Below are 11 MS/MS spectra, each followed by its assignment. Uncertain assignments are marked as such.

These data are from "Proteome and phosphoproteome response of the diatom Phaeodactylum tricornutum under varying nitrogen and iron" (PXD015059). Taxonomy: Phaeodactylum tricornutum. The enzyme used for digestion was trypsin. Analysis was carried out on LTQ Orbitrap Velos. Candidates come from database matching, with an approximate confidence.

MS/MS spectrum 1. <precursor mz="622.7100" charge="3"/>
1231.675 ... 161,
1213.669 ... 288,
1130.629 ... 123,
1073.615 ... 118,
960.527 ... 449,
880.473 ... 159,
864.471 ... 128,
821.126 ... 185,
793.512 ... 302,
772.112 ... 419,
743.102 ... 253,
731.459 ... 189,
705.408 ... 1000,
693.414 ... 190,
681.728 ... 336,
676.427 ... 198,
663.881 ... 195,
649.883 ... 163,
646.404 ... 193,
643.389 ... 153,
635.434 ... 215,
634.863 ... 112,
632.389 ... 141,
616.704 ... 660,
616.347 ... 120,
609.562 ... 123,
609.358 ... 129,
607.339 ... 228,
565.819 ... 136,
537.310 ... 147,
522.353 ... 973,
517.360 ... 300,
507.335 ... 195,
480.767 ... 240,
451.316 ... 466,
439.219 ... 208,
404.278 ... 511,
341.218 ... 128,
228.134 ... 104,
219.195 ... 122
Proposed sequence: [+304.2054]-VDLVNN[+0.9840]LGTIAK[+304.2054] (prob. 70%); else [+304.2054]-VDLVN[+0.9840]NLGTIAK[+304.2054] (prob. 30%)
The peaks do not settle the modification site.
Source protein: Heat shock protein 90 (Q5DK78)
Fragment annotation for the leading candidate: 404.278 = b1; 451.316 = y1; 522.353 = y2; 609.358 = y9-NH3 2+; 616.704 = parent-H2O 3+; 632.389 = b3; 635.434 = y3; 731.459 = b4; 793.512 = y5; 960.527 = b6; 1073.615 = b7; 1130.629 = b8; 1213.669 = b9-H2O; 1231.675 = b9

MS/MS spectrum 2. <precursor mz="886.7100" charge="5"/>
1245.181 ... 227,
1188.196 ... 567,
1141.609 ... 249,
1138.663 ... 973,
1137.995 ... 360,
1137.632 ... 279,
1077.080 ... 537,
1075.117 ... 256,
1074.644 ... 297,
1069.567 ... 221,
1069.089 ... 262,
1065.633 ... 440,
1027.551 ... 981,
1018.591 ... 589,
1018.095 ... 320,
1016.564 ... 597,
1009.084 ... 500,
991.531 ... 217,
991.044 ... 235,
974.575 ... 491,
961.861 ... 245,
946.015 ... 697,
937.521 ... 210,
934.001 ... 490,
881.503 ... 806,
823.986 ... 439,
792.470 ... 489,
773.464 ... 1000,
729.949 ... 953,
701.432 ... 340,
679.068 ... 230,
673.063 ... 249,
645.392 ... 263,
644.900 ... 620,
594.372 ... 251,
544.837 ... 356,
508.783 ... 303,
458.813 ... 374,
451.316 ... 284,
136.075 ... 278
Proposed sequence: [+304.2054]-LVGEIIK[+304.2054]LEGDTASIQVYEDTSGLTVGDPVLRK[+304.2054] with an M+1 precursor (prob. 99%)
Formula: C176[13C]21H331N48[15N]3O62 | Calculated monoisotopic mass: 4427.4931 Da | Matched intensity: 69% | Bond coverage: 16 of 32 | Source protein: ATPase F1/V1/A1 complex alpha/beta subunit N-terminal domain-containing protein (PTTT1_LOCUS9687, A0A8J9X437) | Order not fixed by the main ion series: L1-A13, G27-D28, P29-R32
Fragment annotation: 136.075 = imm. Y; 451.316 = y1; 458.813 = y5 2+; 544.837 = y7 2+; 594.372 = y8 2+; 644.900 = y9 2+; 701.432 = y10 2+; 729.949 = y11 2+; 773.464 = y12 2+; 823.986 = y13 2+; 881.503 = y14 2+; 946.015 = y15 2+; 974.575 = b13 2+; 1009.084 = b14-H2O 2+; 1018.095 = b14 2+; 1018.591 = b14 2+ 13C; 1027.551 = y16 2+; 1065.633 = b15-H2O 2+; 1074.644 = b15 2+; 1077.080 = y17 2+; 1138.663 = b16 2+; 1188.196 = b17 2+

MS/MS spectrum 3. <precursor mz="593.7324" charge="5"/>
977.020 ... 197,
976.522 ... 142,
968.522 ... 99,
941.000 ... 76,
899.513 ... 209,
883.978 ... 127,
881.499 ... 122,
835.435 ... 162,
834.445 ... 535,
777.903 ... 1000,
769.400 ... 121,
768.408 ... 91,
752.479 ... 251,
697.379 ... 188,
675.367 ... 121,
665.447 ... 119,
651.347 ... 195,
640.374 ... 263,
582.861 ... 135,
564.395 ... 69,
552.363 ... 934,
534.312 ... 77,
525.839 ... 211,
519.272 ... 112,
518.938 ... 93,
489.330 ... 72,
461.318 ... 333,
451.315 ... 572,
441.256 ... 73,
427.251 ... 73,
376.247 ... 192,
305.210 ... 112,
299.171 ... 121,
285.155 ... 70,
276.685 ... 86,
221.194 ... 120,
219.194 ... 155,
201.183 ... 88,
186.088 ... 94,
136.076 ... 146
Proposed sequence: [+304.2054]-ALK[+304.2054]ENDC[+57.0215]DLVNAIM[+15.9949]SLTK[+304.2054] with an M+1 precursor (prob. 99%)
Formula: C106[13C]21H219N32[15N]3O40S2 | Calculated monoisotopic mass: 2962.6236 Da | Matched intensity: 76% | Bond coverage: 16 of 17 | Source protein: NAC-A/B domain-containing protein (PTTT1_LOCUS22603, A0A8J9TLS6) | Order not fixed by the main ion series: C7-D8
Fragment annotation: 186.088 = NA internal; 276.685 = y2 2+; 285.155 = VNA internal; 299.171 = NAI internal; 305.210 = cleaved tag; 376.247 = b1; 441.256 = y5-H2O 2+; 451.315 = y1; 461.318 = b3 2+; 489.330 = b2; 525.839 = b4 2+; 552.363 = y2; 582.861 = b5 2+; 640.374 = b6 2+; 665.447 = y3; 752.479 = y4; 777.903 = b8 2+; 834.445 = b9 2+; 881.499 = y5-H2O; 883.978 = b10 2+; 899.513 = y5; 941.000 = b11 2+; 976.522 = b12 2+; 977.020 = b12 2+ 13C

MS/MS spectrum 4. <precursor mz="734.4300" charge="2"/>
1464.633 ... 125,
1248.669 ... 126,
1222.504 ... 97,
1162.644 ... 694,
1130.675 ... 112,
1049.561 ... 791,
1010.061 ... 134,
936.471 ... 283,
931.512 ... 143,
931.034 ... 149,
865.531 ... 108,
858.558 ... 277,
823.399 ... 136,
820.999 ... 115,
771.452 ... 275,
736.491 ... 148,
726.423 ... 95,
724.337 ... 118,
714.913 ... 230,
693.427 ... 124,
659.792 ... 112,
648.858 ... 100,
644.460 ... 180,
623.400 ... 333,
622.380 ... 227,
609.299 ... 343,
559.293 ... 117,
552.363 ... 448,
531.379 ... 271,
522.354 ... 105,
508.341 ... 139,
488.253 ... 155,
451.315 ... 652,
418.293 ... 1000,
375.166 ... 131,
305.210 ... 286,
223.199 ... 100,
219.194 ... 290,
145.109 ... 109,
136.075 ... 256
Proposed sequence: [+304.2054]-IIIVDEFTGR with an M+1 precursor (prob. 99%)
Formula: C60[13C]7H111N16[15N]O19 | Calculated monoisotopic mass: 1465.8447 Da | Matched intensity: 38% | Bond coverage: 5 of 9 | Source protein: Protein translocase subunit SecA (secA, A0T0G5) | Order not fixed by the main ion series: E6-R10
Fragment annotation: 305.210 = cleaved tag; 418.293 = b1; 531.379 = b2; 609.299 = y5; 644.460 = b3; 724.337 = y6; 823.399 = y7; 858.558 = b5; 936.471 = y8; 1049.561 = y9

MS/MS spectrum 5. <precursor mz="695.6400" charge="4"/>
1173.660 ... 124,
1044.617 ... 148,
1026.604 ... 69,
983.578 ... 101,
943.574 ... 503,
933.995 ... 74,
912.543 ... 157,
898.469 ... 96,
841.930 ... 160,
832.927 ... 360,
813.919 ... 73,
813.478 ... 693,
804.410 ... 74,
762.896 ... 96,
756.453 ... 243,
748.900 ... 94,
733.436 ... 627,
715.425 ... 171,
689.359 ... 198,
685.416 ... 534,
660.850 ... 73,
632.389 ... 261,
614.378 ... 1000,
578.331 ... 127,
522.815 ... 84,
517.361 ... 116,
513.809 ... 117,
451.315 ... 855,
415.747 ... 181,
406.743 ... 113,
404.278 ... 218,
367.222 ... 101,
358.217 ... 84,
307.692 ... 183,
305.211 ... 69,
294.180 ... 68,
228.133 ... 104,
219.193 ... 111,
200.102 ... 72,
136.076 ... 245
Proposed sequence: [+304.2054]-VIDTPITEM[+15.9949]GFTGLAVGAAYK[+304.2054] with an M+1 precursor (prob. 99%)
Formula: C112[13C]14H204N28[15N]2O37S | Calculated monoisotopic mass: 2777.5135 Da | Matched intensity: 74% | Bond coverage: 14 of 20 | Source protein: Pyruvate dehydrogenase E1 component subunit beta (PTTT1_LOCUS12162, A0A8J9T1Q3) | Order not fixed by the main ion series: P5-I6, M9-L14
Fragment annotation: 136.076 = imm. Y; 200.102 = GAA internal; 228.133 = AVG internal; 305.211 = cleaved tag; 307.692 = y2 2+; 404.278 = b1; 451.315 = y1; 517.361 = b2; 614.378 = y2; 632.389 = b3; 685.416 = y3; 715.425 = b4-H2O; 733.436 = b4; 756.453 = y4; 813.478 = y5; 912.543 = y6; 943.574 = b6; 983.578 = y7; 1026.604 = b7-H2O; 1044.617 = b7; 1173.660 = b8

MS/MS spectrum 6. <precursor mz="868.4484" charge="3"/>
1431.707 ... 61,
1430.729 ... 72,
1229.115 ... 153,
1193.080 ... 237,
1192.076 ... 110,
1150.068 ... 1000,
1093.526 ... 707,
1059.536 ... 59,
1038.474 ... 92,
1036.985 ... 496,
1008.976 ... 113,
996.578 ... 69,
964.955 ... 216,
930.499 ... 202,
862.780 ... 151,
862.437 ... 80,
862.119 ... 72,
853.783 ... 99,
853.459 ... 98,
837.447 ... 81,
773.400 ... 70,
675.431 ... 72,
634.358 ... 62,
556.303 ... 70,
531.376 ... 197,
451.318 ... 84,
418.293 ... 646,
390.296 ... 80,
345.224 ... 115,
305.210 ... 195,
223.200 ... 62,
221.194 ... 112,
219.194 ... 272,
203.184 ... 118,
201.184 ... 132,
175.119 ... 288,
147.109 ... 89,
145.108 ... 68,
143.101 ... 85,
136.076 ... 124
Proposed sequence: [+304.2054]-LIGSPPGYVGYNEGGQLTEAVR and a sodium ion in place of a proton (+21.982 Da), position not fixed by the fragments (prob. 40%)
Fragment annotation: 136.076 = imm. Y; 175.119 = y1; 305.210 = cleaved tag; 345.224 = y3; 390.296 = a1; 418.293 = b1; 531.376 = b2; 675.431 = b4; 862.437 = parent-H2O 3+; 862.780 = parent-NH3 3+; 930.499 = y9; 964.955 = y18 2+; 1036.985 = y20 2+; 1093.526 = y21 2+

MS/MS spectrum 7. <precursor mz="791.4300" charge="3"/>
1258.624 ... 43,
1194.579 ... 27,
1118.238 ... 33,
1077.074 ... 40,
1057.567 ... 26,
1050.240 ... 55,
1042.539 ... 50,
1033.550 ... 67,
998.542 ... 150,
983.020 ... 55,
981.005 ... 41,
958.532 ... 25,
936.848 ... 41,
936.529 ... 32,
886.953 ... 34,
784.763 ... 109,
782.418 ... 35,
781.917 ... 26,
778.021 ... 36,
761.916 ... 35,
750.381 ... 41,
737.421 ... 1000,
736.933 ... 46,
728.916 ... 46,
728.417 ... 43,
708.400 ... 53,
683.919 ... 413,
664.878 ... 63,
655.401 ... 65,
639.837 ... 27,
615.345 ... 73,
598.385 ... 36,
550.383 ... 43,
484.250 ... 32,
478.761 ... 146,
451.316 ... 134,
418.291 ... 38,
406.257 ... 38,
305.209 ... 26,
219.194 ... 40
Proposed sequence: [+304.2054]-TPSLIFEHVNNTDFK[+304.2054] with an M+2 precursor (prob. 70%)
Fragment annotation: 305.209 = cleaved tag; 406.257 = b1; 451.316 = y1; 598.385 = y2; 615.345 = b8 2+; 639.837 = y8 2+; 664.878 = b9 2+; 784.763 = parent-H2O 3+; 886.953 = b13 2+; 983.020 = y14 2+; 1042.539 = y6

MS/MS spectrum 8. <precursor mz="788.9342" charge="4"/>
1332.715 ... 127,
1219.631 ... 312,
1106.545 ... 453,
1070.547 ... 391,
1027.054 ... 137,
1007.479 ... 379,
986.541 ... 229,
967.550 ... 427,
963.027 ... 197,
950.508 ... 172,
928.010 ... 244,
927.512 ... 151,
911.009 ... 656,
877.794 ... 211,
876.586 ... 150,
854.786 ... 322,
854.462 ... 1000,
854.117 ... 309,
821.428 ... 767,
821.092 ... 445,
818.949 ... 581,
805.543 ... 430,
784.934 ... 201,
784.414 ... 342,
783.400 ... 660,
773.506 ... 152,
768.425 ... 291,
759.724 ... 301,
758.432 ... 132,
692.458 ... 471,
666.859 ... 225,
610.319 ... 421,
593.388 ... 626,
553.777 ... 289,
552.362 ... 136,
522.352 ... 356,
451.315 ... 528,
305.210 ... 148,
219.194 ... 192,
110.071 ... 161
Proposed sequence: [+304.2054]-ETEDLDVIIIATGSEVQHALVAAK[+304.2054] + a sodium ion in place of a proton (+21.982 Da) (site open) (prob. 90%)
Fragment annotation: 110.071 = imm. H; 305.210 = cleaved tag; 451.315 = y1; 522.352 = y2; 593.388 = y3; 692.458 = y4; 768.425 = y12 2+; 805.543 = y5; 818.949 = y13 2+; 854.462 = y14 2+; 876.586 = y6; 911.009 = y15 2+; 967.550 = y16 2+; 1007.479 = b6; 1106.545 = b7; 1219.631 = b8; 1332.715 = b9

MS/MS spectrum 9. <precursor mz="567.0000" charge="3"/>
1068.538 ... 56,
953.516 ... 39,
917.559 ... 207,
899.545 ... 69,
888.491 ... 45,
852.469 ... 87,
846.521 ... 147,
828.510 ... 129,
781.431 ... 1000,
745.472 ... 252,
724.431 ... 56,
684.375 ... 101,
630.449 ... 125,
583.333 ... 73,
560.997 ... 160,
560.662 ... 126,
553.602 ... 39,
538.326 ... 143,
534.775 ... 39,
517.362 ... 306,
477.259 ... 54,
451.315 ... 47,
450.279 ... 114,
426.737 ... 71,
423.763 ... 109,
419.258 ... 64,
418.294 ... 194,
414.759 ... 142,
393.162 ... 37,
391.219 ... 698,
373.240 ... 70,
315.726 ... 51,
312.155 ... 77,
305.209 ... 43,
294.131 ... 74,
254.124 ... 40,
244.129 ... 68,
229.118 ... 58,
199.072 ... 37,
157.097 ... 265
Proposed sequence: [+304.2054]-IVLDTAPTGHTLR with an M+1 precursor (prob. 99%)
Formula: C68[13C]7H128N21[15N]O22 | Calculated monoisotopic mass: 1696.9779 Da | Matched intensity: 72% | Bond coverage: 8 of 12 | Source protein: AAA+ ATPase domain-containing protein (PTTT1_LOCUS27488, A0A8J9T7K3) | Order not fixed by the main ion series: G9-R13
Fragment annotation: 229.118 = LD internal; 391.219 = y7 2+; 418.294 = b1; 426.737 = y8 2+; 477.259 = y9 2+; 517.362 = b2; 534.775 = y10 2+; 560.662 = parent-H2O 3+; 560.997 = parent-NH3 3+; 583.333 = y5; 630.449 = b3; 684.375 = y6; 745.472 = b4; 781.431 = y7; 828.510 = b5-H2O; 846.521 = b5; 852.469 = y8; 899.545 = b6-H2O; 917.559 = b6; 953.516 = y9; 1068.538 = y10

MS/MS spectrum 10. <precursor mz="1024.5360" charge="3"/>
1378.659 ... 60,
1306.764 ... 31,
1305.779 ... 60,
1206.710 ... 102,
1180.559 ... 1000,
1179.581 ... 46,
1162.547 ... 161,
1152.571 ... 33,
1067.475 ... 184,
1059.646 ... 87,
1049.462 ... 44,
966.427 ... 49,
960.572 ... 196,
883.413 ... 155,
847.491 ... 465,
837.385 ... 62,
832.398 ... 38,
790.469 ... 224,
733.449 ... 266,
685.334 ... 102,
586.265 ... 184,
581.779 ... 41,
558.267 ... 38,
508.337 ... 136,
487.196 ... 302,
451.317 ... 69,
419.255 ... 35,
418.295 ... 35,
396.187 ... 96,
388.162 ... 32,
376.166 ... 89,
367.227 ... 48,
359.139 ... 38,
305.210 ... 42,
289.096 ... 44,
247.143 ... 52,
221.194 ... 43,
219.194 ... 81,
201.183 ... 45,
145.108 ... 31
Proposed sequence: [+304.2054]-NSSEDETLPTC[+57.0215]QVVFVLGGPGAGK[+304.2054] with an M+1 precursor (prob. 98%)
Formula: C119[13C]14H216N34[15N]2O44S | Calculated monoisotopic mass: 3069.5902 Da | Matched intensity: 84% | Bond coverage: 15 of 23 | Source protein: UMP-CMP kinase (PTTT1_LOCUS30434, A0A8J9SBY4) | Order not fixed by the main ion series: S2-D5, P9-T10, C11-V13, P20-A22
Fragment annotation: 247.143 = VF internal; 289.096 = C[+57.0215]Q internal; 305.210 = cleaved tag; 359.139 = PTC[+57.0215] internal; 367.227 = y5 2+; 388.162 = C[+57.0215]QV internal; 419.255 = b1; 451.317 = y1; 487.196 = PTC[+57.0215]Q internal; 508.337 = y2; 586.265 = PTC[+57.0215]QV internal; 685.334 = PTC[+57.0215]QVV internal; 733.449 = y5; 790.469 = y6; 837.385 = b5; 847.491 = y7; 960.572 = y8; 966.427 = b6; 1049.462 = b7-H2O; 1059.646 = y9; 1067.475 = b7; 1152.571 = a8; 1162.547 = b8-H2O; 1180.559 = b8; 1206.710 = y10; 1305.779 = y11; 1378.659 = b10

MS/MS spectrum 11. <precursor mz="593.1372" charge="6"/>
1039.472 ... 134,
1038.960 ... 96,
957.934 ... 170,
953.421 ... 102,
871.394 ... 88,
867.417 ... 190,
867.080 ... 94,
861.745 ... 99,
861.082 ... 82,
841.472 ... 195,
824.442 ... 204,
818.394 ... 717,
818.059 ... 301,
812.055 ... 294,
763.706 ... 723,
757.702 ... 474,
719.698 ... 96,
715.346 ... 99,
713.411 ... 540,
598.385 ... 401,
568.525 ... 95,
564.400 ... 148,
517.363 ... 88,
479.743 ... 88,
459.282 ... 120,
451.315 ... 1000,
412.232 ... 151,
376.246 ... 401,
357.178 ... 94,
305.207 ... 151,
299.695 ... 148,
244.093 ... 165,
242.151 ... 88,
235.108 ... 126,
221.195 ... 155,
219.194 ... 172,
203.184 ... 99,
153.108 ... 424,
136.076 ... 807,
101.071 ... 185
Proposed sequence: [+304.2054]-ATAGDTHLGGEDFDNRLVDYFLQDFK[+304.2054] with an M+1 precursor (prob. 75%); else [+304.2054]-ATAGDTHLGGEDFDN[+0.9840]RLVDYFLQDFK[+304.2054] (prob. 15%)
Either deamidation, or the instrument picked a heavier isotope.
Source protein: Protein heat shock protein Hsp70 (HSP70A, B7FQ84)
Fragment annotation for the leading candidate: 101.071 = imm. Q; 136.076 = imm. Y; 242.151 = LQ internal; 244.093 = QD internal; 299.695 = y2 2+; 357.178 = LQD internal; 376.246 = b1; 412.232 = y4-H2O 2+; 451.315 = y1; 459.282 = b2-H2O; 479.743 = b7 2+; 598.385 = y2; 713.411 = y3; 715.346 = b12 2+; 763.706 = b19 3+; 818.059 = b20 3+; 818.394 = b20 3+ 13C; 824.442 = y4-NH3; 841.472 = y4; 867.080 = b21 3+; 867.417 = b21 3+ 13C